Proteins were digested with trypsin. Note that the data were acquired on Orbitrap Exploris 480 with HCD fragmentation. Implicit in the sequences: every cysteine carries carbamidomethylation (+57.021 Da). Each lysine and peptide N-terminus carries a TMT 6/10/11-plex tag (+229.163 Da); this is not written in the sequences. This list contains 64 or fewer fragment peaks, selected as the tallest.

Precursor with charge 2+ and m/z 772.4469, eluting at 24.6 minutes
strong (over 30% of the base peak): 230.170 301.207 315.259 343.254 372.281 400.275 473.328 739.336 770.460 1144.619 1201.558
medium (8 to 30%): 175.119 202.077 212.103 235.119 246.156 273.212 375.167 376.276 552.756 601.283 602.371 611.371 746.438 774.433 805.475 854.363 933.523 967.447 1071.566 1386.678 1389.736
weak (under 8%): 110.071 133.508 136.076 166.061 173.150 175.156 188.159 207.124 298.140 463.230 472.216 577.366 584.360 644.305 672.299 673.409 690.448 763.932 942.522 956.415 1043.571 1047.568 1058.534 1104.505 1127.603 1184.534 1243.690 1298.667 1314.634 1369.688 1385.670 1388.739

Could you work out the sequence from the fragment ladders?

With m/z 772.4469 and charge 2+, the precursor has a neutral mass of 1542.879 Da.

Here is the y series, read from the C-terminus and starting from water plus a proton (19.018):
y1 376.276: +357.258 = K(+229.16)
y2 473.328: +97.052 = P
y3 602.371: +129.043 = E
y4 673.409: +71.038 = A
y5 770.460: +97.051 = P
y6 933.523: +163.063 = Y
y7 1047.568: +114.045 = N
y8 1144.619: +97.051 = P
y9 1243.690: +99.071 = V
Subtract the last y ion from the whole peptide (MH+): 300.20 = A with the terminal +229.16

Reading from the N-terminal end, the b series starts at a proton (1.007):
b1 301.207: +300.200 = A with the terminal +229.16
b2 400.275: +99.068 = V
b4 611.371: +211.096 = a gap that could be N + P
b5 774.433: +163.062 = Y
b7 942.522: +168.089 = a gap that could be A + P
b8 1071.566: +129.044 = E
Subtract the last b ion from the whole peptide (MH+, less water): 454.31 = a gap that could be K(+229.16) + P

Calculated mass 1542.881 Da; matched peptide AVPNYPAEPK.

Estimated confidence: very strong
Peak identities: 376.28 [y1], 473.33 [y2], 602.37 [y3], 673.41 [y4], 770.46 [y5], 933.52 [y6], 1047.57 [y7], 1144.62 [y8], 1243.69 [y9], 301.21 [b1], 400.28 [b2], 611.37 [b4], 774.43 [b5], 942.52 [b7], 1071.57 [b8], 584.36 [y3-H2O], 273.21 [a1], 372.28 [a2], 746.44 [a5], 1043.57 [a8], 763.93 [parent-NH3++], 212.10 [internal PN], 298.14 [internal PAE], 375.17 [internal PNY], 472.22 [internal PNYP], 672.30 [internal PNYPAE], 136.08 [imm. Y], 230.17 [whole tag]